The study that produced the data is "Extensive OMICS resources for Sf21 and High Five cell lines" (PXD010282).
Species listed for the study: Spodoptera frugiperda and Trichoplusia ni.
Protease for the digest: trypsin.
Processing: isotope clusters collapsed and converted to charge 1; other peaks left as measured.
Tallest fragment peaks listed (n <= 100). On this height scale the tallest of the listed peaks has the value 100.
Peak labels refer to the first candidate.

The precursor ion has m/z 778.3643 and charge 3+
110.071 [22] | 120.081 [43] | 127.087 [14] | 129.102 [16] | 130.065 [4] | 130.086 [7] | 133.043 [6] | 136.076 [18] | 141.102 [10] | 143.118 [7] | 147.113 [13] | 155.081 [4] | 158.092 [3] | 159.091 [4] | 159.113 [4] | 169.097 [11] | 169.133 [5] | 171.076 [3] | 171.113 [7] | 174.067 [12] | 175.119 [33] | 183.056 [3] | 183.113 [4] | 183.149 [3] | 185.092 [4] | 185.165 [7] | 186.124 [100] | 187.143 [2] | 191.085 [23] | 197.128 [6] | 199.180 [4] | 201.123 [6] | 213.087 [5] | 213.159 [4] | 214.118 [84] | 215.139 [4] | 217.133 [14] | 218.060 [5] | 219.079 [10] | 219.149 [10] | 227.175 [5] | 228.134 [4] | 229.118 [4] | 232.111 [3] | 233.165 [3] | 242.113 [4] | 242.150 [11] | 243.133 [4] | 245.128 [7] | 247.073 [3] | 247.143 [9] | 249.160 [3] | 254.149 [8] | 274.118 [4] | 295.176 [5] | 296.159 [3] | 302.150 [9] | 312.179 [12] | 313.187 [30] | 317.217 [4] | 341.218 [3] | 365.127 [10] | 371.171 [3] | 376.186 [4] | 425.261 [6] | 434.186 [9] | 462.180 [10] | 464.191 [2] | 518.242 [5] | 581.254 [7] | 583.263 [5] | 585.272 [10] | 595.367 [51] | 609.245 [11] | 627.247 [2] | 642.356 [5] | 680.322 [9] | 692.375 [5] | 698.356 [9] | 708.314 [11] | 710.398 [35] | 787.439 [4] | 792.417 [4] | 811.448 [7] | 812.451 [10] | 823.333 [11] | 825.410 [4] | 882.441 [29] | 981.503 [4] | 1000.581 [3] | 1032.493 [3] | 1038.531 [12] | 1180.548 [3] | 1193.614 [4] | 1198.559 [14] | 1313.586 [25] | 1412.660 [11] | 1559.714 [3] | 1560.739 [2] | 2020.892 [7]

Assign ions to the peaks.
immonium H at 110.071 | immonium F at 120.081 | immonium C(cam) at 133.043 | int. GL-CO at 143.118 | y1-NH3 at 158.092 | int. VP-CO at 169.133 | int. GL at 171.113 | y1 at 175.119 | a2 at 186.124 | int. VP at 197.128 | int. LI-CO at 199.180 | b2 at 214.118 | int. PF-CO at 217.133 | int. GC[+57.0215] at 218.060 | int. FV-CO at 219.149 | int. LI at 227.175 | int. PF at 245.128 | int. FV at 247.143 | b3-H2O at 295.176 | b3-NH3 at 296.159 | int. PFG at 302.150 | y2 at 312.179 | b3 at 313.187 | int. FGC[+57.0215] at 365.127 | y3 at 425.261 | int. PFGC[+57.0215] at 462.180 | y5 at 595.367 | int. PFGC[+57.0215]F at 609.245 | int. PFGC[+57.0215]FV at 708.314 | y6 at 710.398 | y8 at 882.441 | y9 at 981.503 | y10 at 1038.531 | y11-H2O at 1180.548 | y11 at 1198.559 | y12 at 1313.586 | y13 at 1412.660 | y14 at 1559.714 | y18 at 2020.892

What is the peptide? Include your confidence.
1. NVVPFGC[+57.0215]FVDC[+57.0215]GVGDN[+0.9840]GLIHR, 99%

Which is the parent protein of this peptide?
SFRICE_004923 (SFRICE_004923, A0A2H1WVB6, Spodoptera frugiperda), residues 860 to 880 (shared; other genes: 2).

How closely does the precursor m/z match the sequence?
Theoretical m/z 778.3649; mass error -0.8 ppm.

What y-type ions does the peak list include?
y1, y2, y3, y5, y6, y8, y9, y10, y11, y12, y13, y14 and y18.

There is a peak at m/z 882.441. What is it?
The signal at m/z 882.441 corresponds to y8, namely the last 8 residues (GDNGLIHR), charge 1+.